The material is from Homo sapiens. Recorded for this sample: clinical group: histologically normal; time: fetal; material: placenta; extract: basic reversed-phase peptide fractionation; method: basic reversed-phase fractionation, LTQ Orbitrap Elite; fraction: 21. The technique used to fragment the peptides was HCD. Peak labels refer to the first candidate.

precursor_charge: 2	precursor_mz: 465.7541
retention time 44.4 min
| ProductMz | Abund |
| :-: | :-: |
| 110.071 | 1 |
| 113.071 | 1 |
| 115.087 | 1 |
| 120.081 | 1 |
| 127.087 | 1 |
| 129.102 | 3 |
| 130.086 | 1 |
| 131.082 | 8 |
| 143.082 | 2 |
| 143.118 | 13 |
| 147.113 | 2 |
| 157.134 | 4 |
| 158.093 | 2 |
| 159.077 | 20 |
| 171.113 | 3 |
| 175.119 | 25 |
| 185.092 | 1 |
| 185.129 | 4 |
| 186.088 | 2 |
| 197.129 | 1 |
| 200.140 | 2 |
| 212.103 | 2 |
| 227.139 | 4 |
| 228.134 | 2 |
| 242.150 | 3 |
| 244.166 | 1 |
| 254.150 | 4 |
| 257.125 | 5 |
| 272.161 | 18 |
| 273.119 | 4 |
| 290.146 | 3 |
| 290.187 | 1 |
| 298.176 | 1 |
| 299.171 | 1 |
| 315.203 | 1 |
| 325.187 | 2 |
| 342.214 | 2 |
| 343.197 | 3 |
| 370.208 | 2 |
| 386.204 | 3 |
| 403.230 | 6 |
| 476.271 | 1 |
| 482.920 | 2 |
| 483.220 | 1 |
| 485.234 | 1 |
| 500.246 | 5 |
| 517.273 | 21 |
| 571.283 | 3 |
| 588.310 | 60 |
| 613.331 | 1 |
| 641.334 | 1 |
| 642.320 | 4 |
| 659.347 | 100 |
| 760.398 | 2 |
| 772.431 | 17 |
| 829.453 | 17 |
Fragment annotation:
y(1): 175.119
y(2): 290.146
y(3): 403.230
y(4): 517.273
y(5): 588.310
y(6): 659.347
y(7): 772.431
y(8): 829.453
b(2): 159.077
b(3): 272.161
b(4): 343.197
y(1)-17: 158.093
y(2)-17: 273.119
y(3)-17: 386.204
y(4)-17: 500.246
y(5)-17: 571.283
y(6)-18: 641.334
y(6)-17: 642.320
b(3)-18: 254.150
b(4)-18: 325.187
a(2): 131.082
a(3): 244.166
a(4): 315.203
int AA-28: 115.087
int AA: 143.082
int GL-28: 143.118
int LA-28: 157.134
int GL: 171.113
int LA: 185.129
int AN: 186.088
int NL-28: 200.140
int NL: 228.134
int GLA: 242.150
int AAN: 257.125
int ANL: 299.171
int LAAN: 370.208
Best hit: TGLAANLDR
Confidence in the match: high, 99%
Elemental formula: C38H67N13O14 | Matched intensity: 92% | Cleavages seen: 8 of 8 | Protein match: Vigilin (HDLBP, Q00341) | Position in protein: 1021-1029 | Species: Homo sapiens